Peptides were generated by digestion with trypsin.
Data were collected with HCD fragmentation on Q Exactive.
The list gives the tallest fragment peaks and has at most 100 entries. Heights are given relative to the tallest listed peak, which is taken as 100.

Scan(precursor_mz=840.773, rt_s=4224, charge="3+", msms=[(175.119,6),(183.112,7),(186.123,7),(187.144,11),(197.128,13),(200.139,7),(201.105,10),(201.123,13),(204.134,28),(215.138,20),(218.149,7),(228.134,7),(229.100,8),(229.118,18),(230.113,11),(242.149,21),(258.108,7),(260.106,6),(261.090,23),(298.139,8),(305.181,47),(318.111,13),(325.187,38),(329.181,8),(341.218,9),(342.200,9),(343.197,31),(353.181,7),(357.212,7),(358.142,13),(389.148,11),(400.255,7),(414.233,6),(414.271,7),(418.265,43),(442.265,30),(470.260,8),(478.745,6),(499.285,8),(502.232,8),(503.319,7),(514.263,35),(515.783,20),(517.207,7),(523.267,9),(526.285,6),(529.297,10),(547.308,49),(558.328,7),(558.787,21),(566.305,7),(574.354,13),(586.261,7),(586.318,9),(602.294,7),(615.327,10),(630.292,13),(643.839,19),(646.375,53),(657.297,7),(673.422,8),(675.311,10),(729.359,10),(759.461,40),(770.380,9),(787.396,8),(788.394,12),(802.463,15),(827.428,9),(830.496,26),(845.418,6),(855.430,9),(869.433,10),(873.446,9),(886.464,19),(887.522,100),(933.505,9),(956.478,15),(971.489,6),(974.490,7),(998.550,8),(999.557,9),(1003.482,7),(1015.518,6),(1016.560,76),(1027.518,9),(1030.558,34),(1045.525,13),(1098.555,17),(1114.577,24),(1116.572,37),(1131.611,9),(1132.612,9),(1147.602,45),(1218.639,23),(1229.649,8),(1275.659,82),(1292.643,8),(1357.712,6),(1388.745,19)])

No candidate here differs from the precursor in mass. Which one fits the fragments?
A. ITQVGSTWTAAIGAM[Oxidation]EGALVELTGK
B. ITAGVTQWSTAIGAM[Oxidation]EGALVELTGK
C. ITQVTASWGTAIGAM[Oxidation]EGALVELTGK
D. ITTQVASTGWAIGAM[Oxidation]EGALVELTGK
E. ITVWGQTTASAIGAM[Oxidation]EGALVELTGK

It is A, ITQVGSTWTAAIGAM[Oxidation]EGALVELTGK. b and y ions that find a matching peak: 20 for A, 16 for B, 16 for C, 14 for D and 14 for E.

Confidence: 0.99
Interpreted peaks: {"y9": 887.522, "y10": 1016.560, "y6": 646.375, "y5": 547.308, "y3": 305.181, "y4": 418.265, "y7": 759.461, "b3-H2O": 325.187, "b11": 1116.572, "b3": 343.197, "b4": 442.265, "y2": 204.134, "y8": 830.496, "int(AIG)": 242.149, "b2": 215.138, "int(VE)": 229.118, "b11-H2O": 1098.555, "b9-H2O": 956.478, "b2-H2O": 197.128, "y4-NH3(2+)": 201.123, "b10": 1045.525, "a2": 187.144, "int(TQ)": 230.113, "y5-H2O": 529.297, "y10-H2O iso1": 999.557, "int(LVE)": 342.200, "b8": 873.446, "b10-H2O": 1027.518, "b8-H2O": 855.430, "int(GALV)": 341.218, "b6": 586.318, "b5": 499.285, "y10-H2O": 998.550, "int(TQV)": 329.181, "b12": 1229.649, "int(QV-CO)": 200.139, "int(EGA)": 258.108, "y2-H2O": 186.123, "int(TAAI)": 357.212, "int(QV)": 228.134, "b9": 974.490, "y4-H2O": 400.255, "a4": 414.271, "b14": 1357.712}